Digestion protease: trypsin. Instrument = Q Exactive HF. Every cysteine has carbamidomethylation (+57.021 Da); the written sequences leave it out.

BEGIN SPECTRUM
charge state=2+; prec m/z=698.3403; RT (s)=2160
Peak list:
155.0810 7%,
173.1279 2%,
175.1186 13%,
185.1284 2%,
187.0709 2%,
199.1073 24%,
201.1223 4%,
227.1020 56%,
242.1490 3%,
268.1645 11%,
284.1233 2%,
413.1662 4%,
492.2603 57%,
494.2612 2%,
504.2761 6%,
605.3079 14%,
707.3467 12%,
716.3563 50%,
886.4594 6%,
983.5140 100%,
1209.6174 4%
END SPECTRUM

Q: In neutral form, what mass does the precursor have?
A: It is 1394.666 Da, since (m/z − 1.00728) × 2 gives that value.

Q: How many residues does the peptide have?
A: 13 amino acid residues.

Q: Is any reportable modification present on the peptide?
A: Modifications to report: none.

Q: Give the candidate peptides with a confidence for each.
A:
#1 GEPEPGLPDVTER: 99%

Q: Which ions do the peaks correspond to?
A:
PG internal	155.0810
VT-28 internal	173.1279
y1	175.1186
b2	187.0709
EP-28 internal	199.1073
VT internal	201.1223
EP internal	227.1020
PGL internal	268.1645
b3	284.1233
b4	413.1662
y9^2	492.2603
PEPGL internal	494.2612
y4	504.2761
y11^2	605.3079
y6	716.3563
y8	886.4594
y9	983.5140
y11	1209.6174